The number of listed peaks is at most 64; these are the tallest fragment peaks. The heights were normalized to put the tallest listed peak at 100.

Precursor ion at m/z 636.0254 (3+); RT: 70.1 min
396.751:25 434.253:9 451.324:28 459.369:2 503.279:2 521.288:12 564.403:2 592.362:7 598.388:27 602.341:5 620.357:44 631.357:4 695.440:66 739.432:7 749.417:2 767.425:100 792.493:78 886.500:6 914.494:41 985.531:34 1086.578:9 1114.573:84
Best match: (+304.21)-ESVFFAEPPFK(+304.21), probability 0.99
Chemical formula: C80[13C]14H138N14[15N]4O23
Theoretical neutral mass: 1905.0533 Da
Error: +0.5 ppm
Intensity explained: 99%
From protein: Ankycorbin (RAI14, Q9P0K7)
Measured neutral mass: 1905.054 Da
Marked peaks: 451.324: y1; 598.388: y2; 695.440: y3; 792.493: y4; 396.751: y4 2+; 434.253: b1; 521.288: b2; 620.357: b3; 767.425: b4; 914.494: b5; 985.531: b6; 1114.573: b7; 503.279: b2-H2O; 602.341: b3-H2O; 749.417: b4-H2O; 592.362: a3; 739.432: a4; 886.500: a5; 1086.578: a7

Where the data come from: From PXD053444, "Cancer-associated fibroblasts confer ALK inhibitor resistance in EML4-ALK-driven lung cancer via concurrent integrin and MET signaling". The sample analysed here came from Homo sapiens. The sample: run type: fraction series; extract: whole proteome (no phospho-enrichment); tmt channels: vehicle (DMSO) or ALK inhibitor (AL1), monoculture or coculture with fibroblasts, 4 replicates each; fraction: 18. Cleaved with trypsin. Data were collected on Q Exactive.